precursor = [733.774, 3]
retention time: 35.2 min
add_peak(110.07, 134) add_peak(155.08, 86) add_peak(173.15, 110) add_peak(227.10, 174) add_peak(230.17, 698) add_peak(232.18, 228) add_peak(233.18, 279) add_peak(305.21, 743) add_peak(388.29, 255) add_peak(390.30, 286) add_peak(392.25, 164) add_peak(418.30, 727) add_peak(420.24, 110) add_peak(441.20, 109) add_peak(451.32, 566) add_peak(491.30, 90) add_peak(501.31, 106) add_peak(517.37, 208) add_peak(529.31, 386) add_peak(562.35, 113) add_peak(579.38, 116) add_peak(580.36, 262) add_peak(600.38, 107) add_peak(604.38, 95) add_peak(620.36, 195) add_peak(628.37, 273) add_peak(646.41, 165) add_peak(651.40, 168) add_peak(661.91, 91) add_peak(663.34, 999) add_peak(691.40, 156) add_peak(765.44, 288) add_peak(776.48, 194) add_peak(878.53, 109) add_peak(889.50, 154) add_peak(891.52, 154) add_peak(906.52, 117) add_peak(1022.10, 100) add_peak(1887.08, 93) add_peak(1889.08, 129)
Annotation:
451.32 y1 +K[TMTpro]
580.36 y2 +E
651.40 y3 +A
765.44 y4 +N
878.53 y5 +I
891.52 y10 2+
418.30 b1 +[TMTpro]-I
517.37 b2 +V
646.41 b3 +E
889.50 b5 +NE
562.35 y2-H2O
390.30 a1
305.21 whole tag
Sequence: [TMTpro]-IVENEK[TMTpro]INAEK[TMTpro] - very high
Modifications: a TMTpro tag on the N-terminus, a TMTpro tag on K6 and a TMTpro tag on K11; Theoretical neutral mass: 2198.3092 Da; Matched intensity: 41%; Backbone bonds with an ion: 9 of 10; Source protein: Protein dpy-30 homolog (DPY30, Q9C005); Residues: 30-40; Organism: Homo sapiens; Observed mass: 2198.300 Da; Residues the ladder does not order: N4-E5

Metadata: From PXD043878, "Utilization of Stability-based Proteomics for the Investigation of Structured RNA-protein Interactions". The material is from Homo sapiens. The sample: strain: LNCaP; material: nuclear lysate. Protease used: trypsin. Setup: Orbitrap Exploris 480, HCD.